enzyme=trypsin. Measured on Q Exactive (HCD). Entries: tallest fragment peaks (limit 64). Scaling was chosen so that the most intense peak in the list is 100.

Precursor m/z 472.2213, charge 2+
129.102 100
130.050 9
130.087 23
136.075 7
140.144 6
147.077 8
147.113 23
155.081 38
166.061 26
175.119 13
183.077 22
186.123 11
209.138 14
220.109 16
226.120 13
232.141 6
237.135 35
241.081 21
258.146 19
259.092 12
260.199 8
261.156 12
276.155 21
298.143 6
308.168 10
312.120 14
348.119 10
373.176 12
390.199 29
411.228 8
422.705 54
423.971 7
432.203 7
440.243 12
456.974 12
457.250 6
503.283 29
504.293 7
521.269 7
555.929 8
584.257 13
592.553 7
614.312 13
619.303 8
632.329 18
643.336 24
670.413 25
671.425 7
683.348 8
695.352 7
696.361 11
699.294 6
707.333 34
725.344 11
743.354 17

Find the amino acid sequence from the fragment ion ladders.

The precursor's neutral mass is 942.428 Da, given m/z 472.2213 and charge 2+.

Here is the y series, read from the C-terminus and starting from water plus a proton (19.018):
y1 147.113: +128.095 = K
y2 276.155: +129.042 = E
y3 390.199: +114.044 = N
y4 503.283: +113.084 = L/I
y5 632.329: +129.046 = E
Between the last y ion and the whole peptide (MH+): 311.11 = a stretch that the mass alone does not identify

b ions, from the N-terminus, starting at a proton (1.007):
b? 183.077: +182.070 = a stretch that the mass alone does not identify
b? 312.120: +129.043 = E

Together the steps give [182.070]EELNEK, with each open stretch written as its mass. Each L may be isoleucine.

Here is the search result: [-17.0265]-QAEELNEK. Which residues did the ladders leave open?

182.070: [-17.0265]-QA, 182.069 by calculation
Total: 942.429 Da calculated, 942.428 Da from the precursor.

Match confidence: 0.99
Ions assigned: 129.102 [y1-H2O] | 130.087 [y1-NH3] | 147.113 [y1] | 155.081 [a2] | 183.077 [b2] | 258.146 [y2-H2O] | 276.155 [y2] | 312.120 [b3] | 373.176 [y3-NH3] | 390.199 [y3] | 503.283 [y4] | 614.312 [y5-H2O] | 632.329 [y5] | 743.354 [y6-H2O]